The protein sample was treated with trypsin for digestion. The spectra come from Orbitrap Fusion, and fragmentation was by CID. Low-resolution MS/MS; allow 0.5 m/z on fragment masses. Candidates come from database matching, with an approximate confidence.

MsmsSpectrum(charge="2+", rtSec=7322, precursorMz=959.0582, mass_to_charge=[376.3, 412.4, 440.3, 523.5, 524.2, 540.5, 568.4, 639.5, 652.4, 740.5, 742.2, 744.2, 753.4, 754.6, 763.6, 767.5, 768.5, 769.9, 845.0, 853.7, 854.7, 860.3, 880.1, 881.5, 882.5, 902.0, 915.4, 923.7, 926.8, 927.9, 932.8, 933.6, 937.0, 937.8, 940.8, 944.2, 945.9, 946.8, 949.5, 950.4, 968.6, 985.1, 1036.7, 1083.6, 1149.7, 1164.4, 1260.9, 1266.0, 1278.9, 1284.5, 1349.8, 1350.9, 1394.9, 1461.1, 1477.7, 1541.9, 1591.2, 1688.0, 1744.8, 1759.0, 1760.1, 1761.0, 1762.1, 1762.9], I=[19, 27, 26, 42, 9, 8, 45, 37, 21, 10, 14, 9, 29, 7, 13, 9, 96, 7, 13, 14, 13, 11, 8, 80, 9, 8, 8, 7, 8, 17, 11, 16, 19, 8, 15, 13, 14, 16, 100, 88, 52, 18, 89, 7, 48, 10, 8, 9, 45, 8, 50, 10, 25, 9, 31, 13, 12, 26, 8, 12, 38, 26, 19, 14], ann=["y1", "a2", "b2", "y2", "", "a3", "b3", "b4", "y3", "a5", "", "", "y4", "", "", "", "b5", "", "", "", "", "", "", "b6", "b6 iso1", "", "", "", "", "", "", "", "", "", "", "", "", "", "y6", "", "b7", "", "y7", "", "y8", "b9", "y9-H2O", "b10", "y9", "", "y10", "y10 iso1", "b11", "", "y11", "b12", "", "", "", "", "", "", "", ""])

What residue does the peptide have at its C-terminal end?
It is lysine (K).

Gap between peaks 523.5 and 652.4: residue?
The spacing comes out at 128.9. That corresponds to glutamate (E), residue mass 129.0.

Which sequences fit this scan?
[TMT6plex]-PIQAELSPVTEFK[TMT6plex] - high, 99%